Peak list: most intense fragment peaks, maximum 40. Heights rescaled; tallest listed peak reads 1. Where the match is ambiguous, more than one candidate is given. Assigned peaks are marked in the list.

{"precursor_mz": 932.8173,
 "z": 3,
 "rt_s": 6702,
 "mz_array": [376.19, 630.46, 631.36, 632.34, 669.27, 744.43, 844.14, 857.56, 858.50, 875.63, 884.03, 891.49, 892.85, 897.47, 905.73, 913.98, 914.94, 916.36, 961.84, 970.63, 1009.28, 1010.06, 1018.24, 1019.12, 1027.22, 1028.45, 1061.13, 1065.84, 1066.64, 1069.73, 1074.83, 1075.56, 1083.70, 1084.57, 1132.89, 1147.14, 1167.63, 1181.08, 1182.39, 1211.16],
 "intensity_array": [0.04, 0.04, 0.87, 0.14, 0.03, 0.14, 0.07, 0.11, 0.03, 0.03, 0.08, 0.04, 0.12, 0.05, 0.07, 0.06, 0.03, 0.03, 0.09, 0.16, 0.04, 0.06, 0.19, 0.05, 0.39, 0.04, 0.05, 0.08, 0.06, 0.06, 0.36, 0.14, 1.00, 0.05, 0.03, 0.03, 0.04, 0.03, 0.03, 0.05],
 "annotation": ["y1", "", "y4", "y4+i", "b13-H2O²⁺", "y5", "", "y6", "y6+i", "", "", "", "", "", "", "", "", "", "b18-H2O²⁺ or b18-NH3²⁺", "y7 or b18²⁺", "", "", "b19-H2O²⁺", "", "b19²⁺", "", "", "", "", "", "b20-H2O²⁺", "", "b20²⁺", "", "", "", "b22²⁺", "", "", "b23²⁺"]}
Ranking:
1) NGPGFHNDIDSNSTIQEILIPASK(+229.16) 0.90
Mods: a TMT 6/10/11-plex tag on K24
Chemical formula: C119[13C]4H195N32[15N]O41
Calculated monoisotopic mass: 2795.4293 Da
Error: +0.3 ppm
Matched intensity: 72%
Bond coverage: 5 of 23
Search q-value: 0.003
Measured neutral mass: 2795.430 Da
Residues whose order the peaks leave open: N1-I18, P21-A22

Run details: Organism(s): Homo sapiens. Experimental condition: strain: SH-SY5Y; material: cell lysate; extract: streptavidin enrichment of probe-labelled proteins. For digestion, trypsin was used. Which instrument and fragmentation? Orbitrap Fusion Lumos and CID. Fragment masses are of low resolution, good to about 0.5 m/z.